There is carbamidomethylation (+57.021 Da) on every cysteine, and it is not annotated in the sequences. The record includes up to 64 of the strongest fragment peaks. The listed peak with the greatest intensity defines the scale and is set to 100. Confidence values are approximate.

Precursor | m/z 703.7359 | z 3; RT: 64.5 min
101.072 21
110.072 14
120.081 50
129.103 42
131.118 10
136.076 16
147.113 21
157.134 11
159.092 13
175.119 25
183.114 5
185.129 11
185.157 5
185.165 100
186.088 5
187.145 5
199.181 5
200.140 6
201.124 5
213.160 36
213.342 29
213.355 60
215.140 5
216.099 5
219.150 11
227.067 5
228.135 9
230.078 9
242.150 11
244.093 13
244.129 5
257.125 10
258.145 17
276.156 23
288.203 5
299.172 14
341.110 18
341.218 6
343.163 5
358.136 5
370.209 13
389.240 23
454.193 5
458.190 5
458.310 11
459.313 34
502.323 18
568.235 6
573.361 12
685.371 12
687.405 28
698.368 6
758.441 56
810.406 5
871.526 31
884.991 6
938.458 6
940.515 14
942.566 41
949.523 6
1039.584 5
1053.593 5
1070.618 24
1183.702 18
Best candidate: VLQDNLDKLQALANALLEK
Assignment confidence: confident, 99%
Theoretical neutral mass: 2108.1841 Da | Share of listed intensity explained: 65% | Bonds covered: 13 of 18 | Protein match: Mitochondrial inner membrane m-AAA protease component paraplegin (SPG7, Q9UQ90) | Protein positions: 717-735 | Taxon: Homo sapiens | Measured neutral mass: 2108.186 Da | Stretches of unproven order: V1-L2, D4-K8
Fragment ions: 101.072 (imm. Q); 129.103 (y1-H2O); 147.113 (y1); 157.134 (internal AL-CO); 185.129 (internal AL); 185.165 (a2); 186.088 (internal AN); 200.140 (internal NL-CO); 213.160 (b2); 216.099 (internal QD-CO); 228.135 (internal NL); 230.078 (internal DN); 242.150 (internal LQ); 244.093 (internal QD); 244.129 (internal DK); 257.125 (internal ANA); 258.145 (y2-H2O); 276.156 (y2); 299.172 (internal LAN); 341.218 (b3); 343.163 (internal DNL); 358.136 (internal QDN); 370.209 (internal ALAN); 389.240 (y3); 458.190 (internal DNLD); 502.323 (y4); 573.361 (y5); 687.405 (y6); 758.441 (y7); 871.526 (y8); 884.991 (y16²⁺); 940.515 (y17-NH3²⁺); 942.566 (y9); 1039.584 (b9); 1053.593 (y10-NH3); 1070.618 (y10); 1183.702 (y11)

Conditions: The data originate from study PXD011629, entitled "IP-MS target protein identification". Experimental condition: material: SDS-PAGE gel band of immunoprecipitate; treatment: immunoprecipitation with monoclonal antibody; extract: antibody pull-down, in-gel digest. Proteins were subjected to digestion with trypsin. MS2 fragmentation method: HCD.